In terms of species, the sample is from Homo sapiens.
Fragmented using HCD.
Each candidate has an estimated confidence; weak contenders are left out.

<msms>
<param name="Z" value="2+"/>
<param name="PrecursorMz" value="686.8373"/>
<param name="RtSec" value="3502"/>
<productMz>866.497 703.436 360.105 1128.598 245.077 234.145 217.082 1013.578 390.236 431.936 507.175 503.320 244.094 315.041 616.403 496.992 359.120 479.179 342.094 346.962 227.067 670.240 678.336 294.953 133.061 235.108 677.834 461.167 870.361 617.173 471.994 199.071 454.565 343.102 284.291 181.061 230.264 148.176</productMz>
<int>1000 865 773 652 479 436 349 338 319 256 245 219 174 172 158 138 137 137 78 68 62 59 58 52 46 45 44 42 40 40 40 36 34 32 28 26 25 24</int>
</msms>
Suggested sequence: DQ(deam)DFYSLLGVSK
Assignment confidence: 0.99
Modified residues: deamidation on Q2
Molecular formula: C62H93N13O22
Monoisotopic mass: 1371.6558 Da
Error: +3.1 ppm
Explained intensity: 82%
Organism: Homo sapiens
Precursor neutral mass: 1371.660 Da
Order not fixed by the main ion series: D1-Q2, G9-V10, S11-K12
What each peak is: 217.082 is a2; 227.067 is b2-H2O; 234.145 is y2; 245.077 is b2; 342.094 is b3-H2O; 360.105 is b3; 390.236 is y4; 479.179 is a4; 503.320 is y5; 507.175 is b4; 616.403 is y6; 670.240 is b5; 677.834 is precursor-H2O²⁺; 678.336 is precursor-H2O²⁺ iso1; 703.436 is y7; 866.497 is y8; 870.361 is b7; 1013.578 is y9; 1128.598 is y10